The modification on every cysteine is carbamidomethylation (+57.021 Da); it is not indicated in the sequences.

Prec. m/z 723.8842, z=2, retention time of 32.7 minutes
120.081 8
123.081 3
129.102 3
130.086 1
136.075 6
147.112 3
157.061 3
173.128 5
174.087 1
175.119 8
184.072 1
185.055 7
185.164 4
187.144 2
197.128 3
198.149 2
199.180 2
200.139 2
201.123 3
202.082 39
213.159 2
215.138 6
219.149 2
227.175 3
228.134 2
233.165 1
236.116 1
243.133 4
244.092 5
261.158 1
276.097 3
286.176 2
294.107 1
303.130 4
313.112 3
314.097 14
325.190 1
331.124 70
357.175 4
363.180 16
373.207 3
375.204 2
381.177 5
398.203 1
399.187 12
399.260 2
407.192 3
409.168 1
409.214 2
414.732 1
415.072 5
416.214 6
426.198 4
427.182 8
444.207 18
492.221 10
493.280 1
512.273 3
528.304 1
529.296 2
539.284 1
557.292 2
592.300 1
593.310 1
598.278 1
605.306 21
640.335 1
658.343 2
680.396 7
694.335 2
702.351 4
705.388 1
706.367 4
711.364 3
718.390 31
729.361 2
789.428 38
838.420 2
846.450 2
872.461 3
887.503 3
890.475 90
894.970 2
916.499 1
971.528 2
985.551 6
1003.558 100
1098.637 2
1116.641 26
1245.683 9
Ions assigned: a2 = 174.087 | y1 = 175.119 | b2-H2O = 184.072 | b2-NH3 = 185.055 | int LT-CO = 187.144 | int LT-H2O = 197.128 | int IL-CO = 199.180 | b2 = 202.082 | int LT = 215.138 | int IL = 227.175 | int EI = 243.133 | int NE = 244.092 | int LTA = 286.176 | a3 = 303.130 | b3-H2O = 313.112 | b3-NH3 = 314.097 | b3 = 331.124 | int NEI = 357.175 | y3 = 363.180 | int ILTA = 399.260 | a4 = 416.214 | b4-H2O = 426.198 | b4-NH3 = 427.182 | b4 = 444.207 | y4 = 492.221 | y9-H2O^2+ = 493.280 | a5 = 529.296 | b5-H2O = 539.284 | b5 = 557.292 | y5 = 605.306 | b6-H2O = 640.335 | b6 = 658.343 | b7-H2O = 711.364 | y6 = 718.390 | y7 = 789.428 | y8-H2O = 872.461 | y8 = 890.475 | y9-H2O = 985.551 | y9 = 1003.558 | y10-H2O = 1098.637 | y10 = 1116.641 | y11 = 1245.683
Peptide call: SNEILTAIIQ(+0.98)GMR (confident, 99%)
Modifications: deamidation on Q10
Calculated mass: 1445.7548 Da
Precursor mass error: -0.7 ppm
Bond coverage: 10 of 12
Observed mass: 1445.754 Da

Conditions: The sample comes from Homo sapiens. Conditions of this sample: run type: fraction series; strain: HEK293; material: cells; fraction: 09. The digest was prepared with trypsin. Fragmentation type: HCD.